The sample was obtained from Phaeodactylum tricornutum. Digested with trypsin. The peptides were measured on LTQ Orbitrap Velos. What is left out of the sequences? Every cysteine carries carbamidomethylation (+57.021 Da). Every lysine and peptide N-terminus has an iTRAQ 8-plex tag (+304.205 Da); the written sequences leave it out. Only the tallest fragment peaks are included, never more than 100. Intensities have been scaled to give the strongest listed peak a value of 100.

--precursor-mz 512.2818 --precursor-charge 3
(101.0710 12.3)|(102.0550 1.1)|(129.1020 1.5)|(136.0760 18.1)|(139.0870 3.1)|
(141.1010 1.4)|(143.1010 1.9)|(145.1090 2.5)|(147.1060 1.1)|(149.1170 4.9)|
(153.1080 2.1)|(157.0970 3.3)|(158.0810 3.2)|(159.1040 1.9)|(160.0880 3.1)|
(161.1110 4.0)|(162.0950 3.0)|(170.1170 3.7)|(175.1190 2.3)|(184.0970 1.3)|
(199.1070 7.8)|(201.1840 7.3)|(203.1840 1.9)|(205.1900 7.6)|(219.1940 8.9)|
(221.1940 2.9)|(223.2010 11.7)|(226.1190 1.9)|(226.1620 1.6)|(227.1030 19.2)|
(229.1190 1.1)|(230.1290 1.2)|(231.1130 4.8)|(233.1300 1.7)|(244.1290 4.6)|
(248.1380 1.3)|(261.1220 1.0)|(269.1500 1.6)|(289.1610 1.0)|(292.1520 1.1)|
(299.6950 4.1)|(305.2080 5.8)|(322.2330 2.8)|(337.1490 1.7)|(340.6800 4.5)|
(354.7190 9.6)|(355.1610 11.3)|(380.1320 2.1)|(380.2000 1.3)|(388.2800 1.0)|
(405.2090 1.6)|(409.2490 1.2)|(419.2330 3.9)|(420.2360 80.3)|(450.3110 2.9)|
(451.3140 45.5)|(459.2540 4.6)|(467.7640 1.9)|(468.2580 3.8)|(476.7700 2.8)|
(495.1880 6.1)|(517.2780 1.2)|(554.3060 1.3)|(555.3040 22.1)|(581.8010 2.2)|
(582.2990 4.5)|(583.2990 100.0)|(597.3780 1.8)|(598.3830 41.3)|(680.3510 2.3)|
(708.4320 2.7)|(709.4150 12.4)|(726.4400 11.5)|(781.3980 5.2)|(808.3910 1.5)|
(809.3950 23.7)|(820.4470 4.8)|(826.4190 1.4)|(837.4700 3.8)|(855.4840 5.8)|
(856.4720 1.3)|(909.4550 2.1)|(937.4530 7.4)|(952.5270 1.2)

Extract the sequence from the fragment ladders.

The precursor, m/z 512.2818 with charge state 3+, has neutral mass 1533.824 Da.

y ladder as read from the C-terminus, with water plus a proton (19.018) as the base:
y1 451.3140: +432.2962 = K(+304.21)
y2 598.3830: +147.0690 = F
y3 726.4400: +128.0570 = Q
y4 855.4840: +129.0440 = E
y5 952.5270: +97.0430 = P
Mass difference, last y ion to MH+: 582.30 = a gap, perhaps D + Y, or F + M, after taking off the terminal +304.21

b ladder, starting at 1.007 for a proton, read from the N-terminus:
b1 420.2360: +419.2287 = D with the terminal +304.21
b2 583.2990: +163.0630 = Y
b3 680.3510: +97.0520 = P
b4 809.3950: +129.0440 = E
b5 937.4530: +128.0580 = Q
Last b ion to whole peptide (MH+, less water): 579.37 = a gap, perhaps F + K(+304.21)

Match = DYPEQFK, mass (calc.) = 1533.829 Da.

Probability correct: 0.99
Annotated peaks: 101.0710 = Q immonium, 102.0550 = E immonium, 136.0760 = Y immonium, 199.1070 = int PE-CO, 226.1620 = y1²⁺, 227.1030 = int PE, 261.1220 = int YP, 299.6950 = y2²⁺, 305.2080 = tag ion, 337.1490 = int PEQ-H2O, 355.1610 = int PEQ, 420.2360 = b1, 451.3140 = y1, 467.7640 = y5-H2O²⁺, 468.2580 = y5-NH3²⁺, 476.7700 = y5²⁺, 555.3040 = a2, 583.2990 = b2, 598.3830 = y2, 680.3510 = b3, 708.4320 = y3-H2O, 709.4150 = y3-NH3, 726.4400 = y3, 781.3980 = a4, 809.3950 = b4, 837.4700 = y4-H2O, 855.4840 = y4, 909.4550 = a5, 937.4530 = b5, 952.5270 = y5